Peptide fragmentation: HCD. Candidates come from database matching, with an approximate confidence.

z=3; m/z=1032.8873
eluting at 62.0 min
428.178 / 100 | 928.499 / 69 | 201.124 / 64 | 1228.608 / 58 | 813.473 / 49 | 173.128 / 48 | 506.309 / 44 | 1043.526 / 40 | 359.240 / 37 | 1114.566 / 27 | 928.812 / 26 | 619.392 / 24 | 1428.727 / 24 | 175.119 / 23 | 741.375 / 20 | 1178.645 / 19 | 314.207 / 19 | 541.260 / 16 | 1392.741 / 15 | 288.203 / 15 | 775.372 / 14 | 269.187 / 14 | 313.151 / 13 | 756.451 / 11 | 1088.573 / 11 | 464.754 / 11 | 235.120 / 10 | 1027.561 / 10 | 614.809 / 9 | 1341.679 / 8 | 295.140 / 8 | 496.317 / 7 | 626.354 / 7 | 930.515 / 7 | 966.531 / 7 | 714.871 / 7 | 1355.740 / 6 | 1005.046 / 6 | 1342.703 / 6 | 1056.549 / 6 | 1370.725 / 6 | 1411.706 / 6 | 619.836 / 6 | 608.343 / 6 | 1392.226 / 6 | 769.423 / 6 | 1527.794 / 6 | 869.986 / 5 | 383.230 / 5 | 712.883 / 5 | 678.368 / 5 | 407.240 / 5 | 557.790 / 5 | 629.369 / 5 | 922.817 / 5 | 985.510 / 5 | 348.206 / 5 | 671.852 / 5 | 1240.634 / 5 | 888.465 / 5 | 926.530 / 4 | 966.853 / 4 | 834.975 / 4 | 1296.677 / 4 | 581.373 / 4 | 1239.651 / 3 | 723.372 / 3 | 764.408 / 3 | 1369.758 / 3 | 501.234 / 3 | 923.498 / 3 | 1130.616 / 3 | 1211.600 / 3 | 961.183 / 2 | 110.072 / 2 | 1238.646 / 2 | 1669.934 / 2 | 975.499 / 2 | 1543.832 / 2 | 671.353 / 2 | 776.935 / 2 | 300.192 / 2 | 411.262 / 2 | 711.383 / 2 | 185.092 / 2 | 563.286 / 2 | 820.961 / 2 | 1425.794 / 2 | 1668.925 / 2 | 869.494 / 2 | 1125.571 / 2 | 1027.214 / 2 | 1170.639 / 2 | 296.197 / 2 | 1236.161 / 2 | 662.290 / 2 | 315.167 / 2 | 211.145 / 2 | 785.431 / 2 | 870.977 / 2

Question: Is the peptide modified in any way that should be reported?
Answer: Yes, namely deamidation on N22.

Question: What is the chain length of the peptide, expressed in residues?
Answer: 29 residues.

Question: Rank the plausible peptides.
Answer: SLLPSQDPHLPLASLVSINADN(deam)GHLFALR (0.99)

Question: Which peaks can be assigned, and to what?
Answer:
110.07,imm. H
173.13,a2+
175.12,y1+
185.09,internal PS
201.12,b2+
211.15,internal LP
235.12,internal PH
288.20,y2+
295.14,internal PSQ-H2O
296.20,b3-H2O+
300.19,internal SLV
313.15,internal PSQ
314.21,b3+
315.17,internal SIN
348.21,internal PHL
359.24,y3+
407.24,y7++
411.26,b4+
428.18,internal PSQD
464.75,y8++
506.31,y4+
557.79,y10++
608.34,b6-H2O+
614.81,y11++
619.39,y5+
626.35,b6+
662.29,internal PSQDPH
671.35,y12++
714.87,y13++
723.37,b7-H2O+
741.38,b7+
756.45,y6+
764.41,y14++
785.43,b15++
813.47,y7+
834.98,b16++
928.50,y8+
975.50,b9+
1005.05,y19++
1027.21,precursor-NH3+++
1027.56,b20++
1043.53,y9+
1088.57,b10+
1114.57,y10+
1178.65,y22++
1228.61,y11+
1236.16,y23++
1239.65,b24++
1341.68,y12+
1369.76,b13+
1392.23,y26++
1411.71,y13-NH3+
1428.73,y13+
1527.79,y14+
1668.93,b16+
1669.93,b16+ isotope

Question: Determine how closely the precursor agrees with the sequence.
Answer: Computed m/z 1032.8874, giving -0.1 ppm error.

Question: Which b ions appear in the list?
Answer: b2, b3, b4, b6, b7, b9, b10, b13, b15, b16, b20 and b24.